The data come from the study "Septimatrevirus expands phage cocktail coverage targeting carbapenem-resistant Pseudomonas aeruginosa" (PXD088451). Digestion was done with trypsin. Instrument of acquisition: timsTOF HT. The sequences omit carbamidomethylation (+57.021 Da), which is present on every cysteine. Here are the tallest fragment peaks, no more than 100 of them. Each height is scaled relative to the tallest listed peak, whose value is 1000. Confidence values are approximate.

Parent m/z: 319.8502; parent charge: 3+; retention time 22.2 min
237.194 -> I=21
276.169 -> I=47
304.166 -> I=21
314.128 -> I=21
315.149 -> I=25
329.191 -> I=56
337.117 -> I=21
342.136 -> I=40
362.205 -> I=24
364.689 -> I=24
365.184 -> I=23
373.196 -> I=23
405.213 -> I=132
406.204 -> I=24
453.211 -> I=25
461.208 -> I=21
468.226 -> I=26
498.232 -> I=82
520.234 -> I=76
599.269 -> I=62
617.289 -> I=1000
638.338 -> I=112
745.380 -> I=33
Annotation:
  276.169 y2
  405.213 y3
  520.234 y4
  617.289 y5
  745.380 y6
  373.196 y6 2+
  599.269 y5-H2O
  364.689 y6-NH3 2+
Proposed peptide: VIKPDETR
Estimated probability: 0.99
Modifications: none | Elemental formula: C41H72N12O14 | Precursor mass error: -0.3 ppm | Backbone bonds with an ion: 5 of 7 | Neutral mass: 956.529 Da | Order not fixed by the main ion series: V1-I2, T7-R8